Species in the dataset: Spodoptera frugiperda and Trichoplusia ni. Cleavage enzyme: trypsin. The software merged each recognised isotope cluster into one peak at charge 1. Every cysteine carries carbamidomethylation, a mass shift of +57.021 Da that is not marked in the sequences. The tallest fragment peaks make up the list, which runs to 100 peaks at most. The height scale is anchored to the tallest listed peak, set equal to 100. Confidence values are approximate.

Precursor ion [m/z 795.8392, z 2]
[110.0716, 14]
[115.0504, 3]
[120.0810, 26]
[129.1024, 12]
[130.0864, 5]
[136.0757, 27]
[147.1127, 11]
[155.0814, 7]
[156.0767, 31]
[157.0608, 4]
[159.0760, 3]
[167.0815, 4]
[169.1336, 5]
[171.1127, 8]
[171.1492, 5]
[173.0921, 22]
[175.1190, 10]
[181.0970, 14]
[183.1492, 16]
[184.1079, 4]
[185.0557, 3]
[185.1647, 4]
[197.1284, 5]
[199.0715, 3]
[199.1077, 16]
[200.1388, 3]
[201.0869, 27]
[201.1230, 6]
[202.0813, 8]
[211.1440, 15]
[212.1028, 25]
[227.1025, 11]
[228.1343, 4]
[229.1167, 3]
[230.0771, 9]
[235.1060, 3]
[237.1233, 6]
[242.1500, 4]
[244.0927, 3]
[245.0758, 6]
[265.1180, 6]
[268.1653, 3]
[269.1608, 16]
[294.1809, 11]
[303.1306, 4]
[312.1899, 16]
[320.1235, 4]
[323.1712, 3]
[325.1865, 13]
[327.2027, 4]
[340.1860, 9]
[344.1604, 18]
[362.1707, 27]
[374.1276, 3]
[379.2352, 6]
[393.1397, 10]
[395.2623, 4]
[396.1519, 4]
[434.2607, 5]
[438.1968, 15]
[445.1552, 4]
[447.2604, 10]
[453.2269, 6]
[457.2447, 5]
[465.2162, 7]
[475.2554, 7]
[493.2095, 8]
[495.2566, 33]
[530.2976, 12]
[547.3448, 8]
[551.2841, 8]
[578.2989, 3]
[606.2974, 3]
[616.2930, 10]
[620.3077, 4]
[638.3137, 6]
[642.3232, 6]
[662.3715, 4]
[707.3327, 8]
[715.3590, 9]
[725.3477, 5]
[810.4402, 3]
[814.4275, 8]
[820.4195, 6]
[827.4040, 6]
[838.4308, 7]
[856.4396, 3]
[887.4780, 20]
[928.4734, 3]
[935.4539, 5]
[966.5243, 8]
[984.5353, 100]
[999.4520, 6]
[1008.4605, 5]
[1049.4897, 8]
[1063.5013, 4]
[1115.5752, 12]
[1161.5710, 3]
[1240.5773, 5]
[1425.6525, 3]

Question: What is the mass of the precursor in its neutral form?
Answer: Evaluating 2 × (m/z − 1.00728) gives 1589.664 Da.

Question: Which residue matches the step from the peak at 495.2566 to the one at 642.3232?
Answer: That is a gap of 147.0666, so it matches phenylalanine (F) (residue mass 147.0684).

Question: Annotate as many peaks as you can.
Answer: {"110.0716": "H immonium", "120.0810": "F immonium", "156.0767": "y1", "173.0921": "a2", "201.0869": "b2", "269.1608": "y2", "445.1552": "b4", "495.2566": "y4", "642.3232": "y5", "827.4040": "y8", "999.4520": "y10"}

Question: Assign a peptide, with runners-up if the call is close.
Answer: AEEDFGDGGAFPEIH
Match confidence: firm

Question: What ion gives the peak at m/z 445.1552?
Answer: m/z 445.1552: b4, the first 4 residues (AEED), charge 1+.